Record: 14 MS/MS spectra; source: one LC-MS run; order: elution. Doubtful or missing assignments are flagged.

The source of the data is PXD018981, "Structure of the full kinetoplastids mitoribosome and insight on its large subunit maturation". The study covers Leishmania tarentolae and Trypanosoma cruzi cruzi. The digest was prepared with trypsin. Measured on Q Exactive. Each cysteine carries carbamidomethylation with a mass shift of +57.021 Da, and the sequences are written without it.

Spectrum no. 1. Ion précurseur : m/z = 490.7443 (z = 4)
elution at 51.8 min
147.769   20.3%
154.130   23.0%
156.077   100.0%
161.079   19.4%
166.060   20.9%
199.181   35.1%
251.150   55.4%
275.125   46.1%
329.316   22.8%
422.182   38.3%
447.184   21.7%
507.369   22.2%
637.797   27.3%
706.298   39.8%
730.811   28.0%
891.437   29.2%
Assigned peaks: 156.08 -> y1 | 706.30 -> y8 | 422.18 -> y9(2+) | 251.15 -> b4(2+) | 275.13 -> y2-18 | 199.18 -> a2
What it could be:
- ILHHSVTSEIHGGGGGQHH, 60%

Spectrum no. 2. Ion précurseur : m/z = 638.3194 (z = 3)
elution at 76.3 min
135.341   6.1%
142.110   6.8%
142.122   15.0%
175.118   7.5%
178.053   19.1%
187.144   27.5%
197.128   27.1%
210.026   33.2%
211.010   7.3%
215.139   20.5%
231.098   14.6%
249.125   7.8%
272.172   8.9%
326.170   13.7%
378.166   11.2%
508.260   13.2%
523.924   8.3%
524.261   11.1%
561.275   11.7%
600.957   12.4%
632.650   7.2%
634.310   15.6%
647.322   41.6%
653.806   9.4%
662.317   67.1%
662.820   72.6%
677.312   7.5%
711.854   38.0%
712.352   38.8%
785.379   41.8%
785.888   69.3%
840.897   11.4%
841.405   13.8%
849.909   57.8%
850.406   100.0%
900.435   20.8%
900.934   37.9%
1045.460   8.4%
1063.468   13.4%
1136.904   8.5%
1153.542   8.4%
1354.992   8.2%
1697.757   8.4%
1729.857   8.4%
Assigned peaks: 175.12 -> y1 | 647.32 -> y5 | 508.26 -> y8(2+) | 711.85 -> y12(2+) | 785.38 -> y13(2+) | 523.92 -> y13(3+) | 849.91 -> y14(2+) | 900.44 -> y15(2+) | 215.14 -> b2 | 662.32 -> b12(2+) | 840.90 -> y14-18(2+) | 841.41 -> y14-17(2+) | 197.13 -> b2-18 | 326.17 -> b3-18 | 653.81 -> b12-17(2+) | 187.14 -> a2 | 632.65 -> p-17(3+) | 231.10 -> int(TE) | 378.17 -> int(TEF) | 524.26 -> y13(3+) 13C | 662.82 -> b12(2+) 13C | 712.35 -> y12(2+) 13C | 785.89 -> y13(2+) 13C | 850.41 -> y14(2+) 13C | 900.93 -> y15(2+) 13C
What it could be:
- LTEFVGHNPRN[Deamidated]GTQWR, 98%
Error: +1.2 ppm

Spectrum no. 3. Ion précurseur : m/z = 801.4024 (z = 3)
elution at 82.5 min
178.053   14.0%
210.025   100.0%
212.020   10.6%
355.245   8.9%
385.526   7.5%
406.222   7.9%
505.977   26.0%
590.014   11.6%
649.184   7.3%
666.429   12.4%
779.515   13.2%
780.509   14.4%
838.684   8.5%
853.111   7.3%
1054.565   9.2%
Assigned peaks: 406.22 -> y4 | 355.25 -> b3 | 666.43 -> b6 | 779.52 -> b7 | 1054.57 -> b9
What it could be:
- VVRPTLLCDEQYDYNKTASK picked at isotope +2, 90%

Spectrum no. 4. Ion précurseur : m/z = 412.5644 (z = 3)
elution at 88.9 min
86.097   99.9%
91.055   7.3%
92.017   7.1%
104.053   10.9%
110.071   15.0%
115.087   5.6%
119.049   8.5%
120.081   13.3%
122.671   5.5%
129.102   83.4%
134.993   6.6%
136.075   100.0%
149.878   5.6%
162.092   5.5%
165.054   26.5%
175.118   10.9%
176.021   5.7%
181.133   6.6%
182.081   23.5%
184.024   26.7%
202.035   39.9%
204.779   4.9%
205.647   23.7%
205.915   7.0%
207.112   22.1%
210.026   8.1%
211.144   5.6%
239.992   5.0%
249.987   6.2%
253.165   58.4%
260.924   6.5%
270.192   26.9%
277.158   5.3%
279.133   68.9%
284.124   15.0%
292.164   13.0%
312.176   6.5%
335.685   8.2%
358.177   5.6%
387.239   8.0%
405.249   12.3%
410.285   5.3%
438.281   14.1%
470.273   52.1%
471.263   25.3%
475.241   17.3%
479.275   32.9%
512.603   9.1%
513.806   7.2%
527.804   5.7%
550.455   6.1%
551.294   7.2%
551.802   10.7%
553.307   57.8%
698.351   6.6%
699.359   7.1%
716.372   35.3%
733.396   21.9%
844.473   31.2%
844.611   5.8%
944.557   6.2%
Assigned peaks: 182.08 -> y1 | 279.13 -> y2 | 270.19 -> b2 | 438.28 -> b4 | 553.31 -> b5 | 277.16 -> b5(2+) | 716.37 -> b6 | 844.47 -> b7 | 479.28 -> b8(2+) | 527.80 -> b9(2+) | 475.24 -> y8-17(2+) | 253.17 -> b2-17 | 175.12 -> b3-18(2+) | 470.27 -> b8-18(2+) | 410.29 -> a4 | 211.14 -> int(IP) | 284.12 -> int(PAD) | 292.16 -> int(YK) | 405.25 -> int(YKI) | 86.10 -> imm. L/I | 136.08 -> imm. Y
What it could be:
- LRPADYKIPY, 99%
Error: +0.3 ppm
Termini: one end was not made by the enzyme

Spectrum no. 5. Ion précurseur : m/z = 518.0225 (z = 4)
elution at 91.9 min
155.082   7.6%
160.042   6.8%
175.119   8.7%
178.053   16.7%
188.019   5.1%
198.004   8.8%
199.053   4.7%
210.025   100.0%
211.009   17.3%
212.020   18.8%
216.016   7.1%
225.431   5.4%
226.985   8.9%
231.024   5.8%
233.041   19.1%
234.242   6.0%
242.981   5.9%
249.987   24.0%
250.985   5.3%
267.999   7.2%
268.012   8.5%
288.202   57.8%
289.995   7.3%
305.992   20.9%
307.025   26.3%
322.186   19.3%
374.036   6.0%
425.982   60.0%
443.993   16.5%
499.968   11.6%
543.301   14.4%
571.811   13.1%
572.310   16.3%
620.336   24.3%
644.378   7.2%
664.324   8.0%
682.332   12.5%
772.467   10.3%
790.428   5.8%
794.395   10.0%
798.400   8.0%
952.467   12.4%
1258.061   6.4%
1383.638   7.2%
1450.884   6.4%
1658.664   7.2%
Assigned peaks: 175.12 -> y1 | 288.20 -> y2 | 644.38 -> y5 | 772.47 -> y6 | 543.30 -> y9(2+) | 571.81 -> y10(2+) | 620.34 -> y11(2+) | 322.19 -> b3 | 682.33 -> b6 | 664.32 -> b6-18 | 572.31 -> y10(2+) 13C
What it could be:
- IAHISCFPGPTDKQIDIR picked at isotope +1, 99%

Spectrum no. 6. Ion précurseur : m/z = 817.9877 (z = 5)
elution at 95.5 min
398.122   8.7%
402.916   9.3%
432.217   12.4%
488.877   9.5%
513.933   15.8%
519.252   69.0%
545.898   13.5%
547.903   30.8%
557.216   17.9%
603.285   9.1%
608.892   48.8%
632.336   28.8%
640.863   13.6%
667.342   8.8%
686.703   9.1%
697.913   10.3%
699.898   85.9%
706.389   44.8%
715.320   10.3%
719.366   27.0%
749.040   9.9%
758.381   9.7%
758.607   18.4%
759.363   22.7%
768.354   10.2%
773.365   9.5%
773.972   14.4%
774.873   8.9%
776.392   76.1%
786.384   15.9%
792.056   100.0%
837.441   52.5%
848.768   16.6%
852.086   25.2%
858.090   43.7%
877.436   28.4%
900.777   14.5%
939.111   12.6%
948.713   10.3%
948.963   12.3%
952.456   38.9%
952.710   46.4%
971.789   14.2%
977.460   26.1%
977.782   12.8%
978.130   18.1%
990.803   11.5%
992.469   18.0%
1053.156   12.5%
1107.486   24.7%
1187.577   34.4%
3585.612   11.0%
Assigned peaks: 432.22 -> y3 | 519.25 -> y4 | 632.34 -> y5 | 719.37 -> y6 | 776.39 -> y7 | 877.44 -> y8 | 992.47 -> y9 | 1107.49 -> y10 | 758.38 -> y7-18 | 759.36 -> y7-17 | 557.22 -> int(PTQDD)
What it could be:
- MFPPINHNFQQEKTLNPRNESEPTQDDTGSLSQER picked at isotope +1, 50%

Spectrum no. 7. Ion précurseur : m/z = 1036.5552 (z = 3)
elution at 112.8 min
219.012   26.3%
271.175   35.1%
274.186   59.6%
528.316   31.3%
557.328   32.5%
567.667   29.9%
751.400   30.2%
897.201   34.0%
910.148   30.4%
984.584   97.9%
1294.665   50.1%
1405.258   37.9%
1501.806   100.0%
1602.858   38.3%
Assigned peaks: 274.19 -> y2 | 984.58 -> y9 | 528.32 -> y10(2+) | 1501.81 -> y14 | 751.40 -> y14(2+) | 1602.86 -> y15 | 1294.67 -> b13
What it could be:
- AAGVPVKHVCAGFPITPDAYAPVGTKLDVR picked at isotope +1, 60%

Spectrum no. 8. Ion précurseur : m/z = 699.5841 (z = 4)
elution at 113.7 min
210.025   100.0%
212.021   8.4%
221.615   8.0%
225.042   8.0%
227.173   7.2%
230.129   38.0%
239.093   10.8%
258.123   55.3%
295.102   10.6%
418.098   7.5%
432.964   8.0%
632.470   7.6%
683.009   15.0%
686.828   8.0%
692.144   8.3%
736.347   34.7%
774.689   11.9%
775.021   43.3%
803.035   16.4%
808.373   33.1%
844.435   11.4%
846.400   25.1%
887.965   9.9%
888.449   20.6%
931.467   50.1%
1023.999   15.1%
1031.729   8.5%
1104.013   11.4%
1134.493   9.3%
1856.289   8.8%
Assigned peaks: 844.44 -> y15(2+) | 887.97 -> y16(2+) | 931.47 -> y17(2+) | 1024.00 -> y19(2+) | 683.01 -> y19(3+) | 1104.01 -> y20(2+) | 736.35 -> y20(3+) | 774.69 -> y21(3+) | 808.37 -> y22(3+) | 258.12 -> b2 | 230.13 -> a2 | 775.02 -> y21(3+) 13C
What it could be:
- AWITDCGQSSGAKLEEAQRALCGER picked at isotope +2, 90%

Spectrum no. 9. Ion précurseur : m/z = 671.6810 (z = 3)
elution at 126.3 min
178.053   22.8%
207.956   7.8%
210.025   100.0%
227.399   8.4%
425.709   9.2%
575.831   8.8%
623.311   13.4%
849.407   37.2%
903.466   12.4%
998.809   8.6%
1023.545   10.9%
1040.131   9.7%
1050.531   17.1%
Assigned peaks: 623.31 -> y5 | 849.41 -> y7 | 903.47 -> b9 | 1050.53 -> b10
What it could be:
- IAAERYAAGFLPEDYIGR picked at isotope +1, 60%

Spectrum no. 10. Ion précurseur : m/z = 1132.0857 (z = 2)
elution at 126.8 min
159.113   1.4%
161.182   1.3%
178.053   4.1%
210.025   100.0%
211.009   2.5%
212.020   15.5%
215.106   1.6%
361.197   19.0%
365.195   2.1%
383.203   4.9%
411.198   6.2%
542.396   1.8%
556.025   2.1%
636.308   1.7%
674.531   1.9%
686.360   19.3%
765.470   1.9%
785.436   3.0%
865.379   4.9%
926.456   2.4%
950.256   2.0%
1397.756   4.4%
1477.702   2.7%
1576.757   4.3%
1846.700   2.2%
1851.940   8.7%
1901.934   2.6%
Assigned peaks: 361.20 -> y2 | 686.36 -> y5 | 785.44 -> y6 | 1397.76 -> y13 | 1851.94 -> y19 | 926.46 -> y19(2+) | 411.20 -> b4 | 636.31 -> b7 | 865.38 -> b10 | 1477.70 -> b17 | 1576.76 -> b18 | 1901.93 -> b21 | 159.11 -> a2 | 383.20 -> a4
What it could be:
- VSSHPAGGGN[Deamidated]GGSANLLVPLDWR picked at isotope +1, 90%

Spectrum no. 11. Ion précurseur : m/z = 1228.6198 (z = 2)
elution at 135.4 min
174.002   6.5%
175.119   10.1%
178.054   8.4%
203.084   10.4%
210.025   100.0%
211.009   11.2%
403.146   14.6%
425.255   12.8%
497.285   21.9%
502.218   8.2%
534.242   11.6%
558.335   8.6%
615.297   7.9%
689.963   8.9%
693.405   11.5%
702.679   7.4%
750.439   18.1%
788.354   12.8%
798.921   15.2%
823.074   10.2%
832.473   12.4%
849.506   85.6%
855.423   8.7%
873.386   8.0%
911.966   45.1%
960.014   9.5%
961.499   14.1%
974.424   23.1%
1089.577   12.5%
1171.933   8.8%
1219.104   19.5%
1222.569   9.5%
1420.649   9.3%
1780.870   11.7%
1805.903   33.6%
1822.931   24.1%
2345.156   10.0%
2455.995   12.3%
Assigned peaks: 175.12 -> y1 | 497.29 -> y4 | 750.44 -> y6 | 849.51 -> y7 | 798.92 -> y13(2+) | 1822.93 -> y15 | 911.97 -> y15(2+) | 961.50 -> y16(2+) | 203.08 -> b2 | 534.24 -> b5 | 1420.65 -> b12 | 832.47 -> y7-17 | 1805.90 -> y15-17 | 615.30 -> b6-18 | 1219.10 -> p-18(2+)
What it could be:
- MALSMVPEWFEVADVPRPPQR picked at isotope +1, 90%

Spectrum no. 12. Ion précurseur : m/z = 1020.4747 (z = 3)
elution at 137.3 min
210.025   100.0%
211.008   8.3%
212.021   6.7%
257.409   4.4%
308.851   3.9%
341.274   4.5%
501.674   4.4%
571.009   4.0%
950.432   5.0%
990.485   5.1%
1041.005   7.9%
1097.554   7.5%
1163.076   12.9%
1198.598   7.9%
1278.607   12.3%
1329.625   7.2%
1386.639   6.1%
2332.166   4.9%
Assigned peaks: 990.49 -> y16(2+) | 1041.01 -> y17(2+) | 1097.55 -> y18(2+) | 1163.08 -> y19(2+) | 1198.60 -> y20(2+) | 1278.61 -> y21(2+) | 1386.64 -> y23(2+)
What it could be:
- ASQN[Deamidated]TCAMLTTFNEIDMTPLIEMRNR picked at isotope +1, 85%

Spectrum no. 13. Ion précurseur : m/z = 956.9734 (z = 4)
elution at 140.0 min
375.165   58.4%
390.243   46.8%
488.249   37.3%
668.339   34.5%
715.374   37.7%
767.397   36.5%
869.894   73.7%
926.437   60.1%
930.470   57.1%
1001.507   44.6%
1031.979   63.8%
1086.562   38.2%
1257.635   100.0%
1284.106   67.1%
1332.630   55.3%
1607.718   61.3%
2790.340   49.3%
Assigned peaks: 390.24 -> y3 | 668.34 -> y5 | 930.47 -> y7 | 1001.51 -> y8 | 869.89 -> y15(2+) | 926.44 -> y16(2+) | 1257.64 -> b13 | 488.25 -> y4-17 | 375.17 -> int(PNY)
What it could be:
- AALEDGAKESLTAPNYLQVLMGFADESAYVYDSKR picked at isotope +2, 80%
- AALEDGAKESLTAPN[Deamidated]YLQVLMGFADESAYVYDSKR picked at isotope +1, 10%

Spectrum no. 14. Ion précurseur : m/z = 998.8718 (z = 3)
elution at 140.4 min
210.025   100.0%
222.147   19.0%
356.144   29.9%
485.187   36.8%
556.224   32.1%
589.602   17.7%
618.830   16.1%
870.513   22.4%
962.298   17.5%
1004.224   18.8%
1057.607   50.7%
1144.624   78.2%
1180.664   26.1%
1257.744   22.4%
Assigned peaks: 1057.61 -> y9 | 1144.62 -> y10 | 1257.74 -> y11 | 1180.66 -> b12 | 356.14 -> int(PEE) | 485.19 -> int(PEEE) | 556.22 -> int(PEEEA)
What it could be:
- VGIISTPNEVAVPEEEAISPESLIMVLR picked at isotope +2, 60%